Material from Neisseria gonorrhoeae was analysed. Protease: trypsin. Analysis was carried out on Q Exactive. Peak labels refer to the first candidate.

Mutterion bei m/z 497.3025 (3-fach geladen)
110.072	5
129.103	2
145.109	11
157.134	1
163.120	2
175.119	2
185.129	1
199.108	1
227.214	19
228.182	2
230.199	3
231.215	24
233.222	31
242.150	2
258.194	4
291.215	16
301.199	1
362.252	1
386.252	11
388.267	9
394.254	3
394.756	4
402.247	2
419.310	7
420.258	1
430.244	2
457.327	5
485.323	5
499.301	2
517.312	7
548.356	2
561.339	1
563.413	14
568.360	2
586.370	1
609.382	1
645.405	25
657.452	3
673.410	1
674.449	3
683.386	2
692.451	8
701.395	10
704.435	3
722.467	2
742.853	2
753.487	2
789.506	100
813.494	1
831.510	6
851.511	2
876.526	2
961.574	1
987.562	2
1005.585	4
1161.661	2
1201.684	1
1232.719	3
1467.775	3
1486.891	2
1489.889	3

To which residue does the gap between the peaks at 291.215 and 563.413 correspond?
Taking the difference yields 272.198, in agreement with lysine (K) with an iTRAQ 4-plex tag, residue mass 272.197.

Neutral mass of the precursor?
Neutral mass: 1488.886 Da; formula: (m/z − 1.00728) × 3.

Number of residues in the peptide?
Number of residues: 10.

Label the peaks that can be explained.
y1 291.215 | y2 563.413 | y3 692.451 | y4 789.506 | y6 1005.585 | y8 1161.661 | y9 1232.719 | b1 258.194 | b3 386.252 | b4 485.323 | b5 586.370 | b6 701.395 | y3-H2O 674.449 | y6-H2O 987.562 | b5-H2O 568.360 | b6-H2O 683.386 | a1 230.199 | a4 457.327 | prec 1489.889 | EK(itraq4) internal 402.247 | PEK(itraq4) internal 499.301 | tag ion 145.109

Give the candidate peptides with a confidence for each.
(itraq4)-LAGVTDPEK(itraq4)K(itraq4)
Estimated confidence: 0.99

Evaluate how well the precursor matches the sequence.
Since the calculated m/z is 497.3032, the error works out to -1.4 ppm.

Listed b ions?
b1, b3, b4, b5 and b6.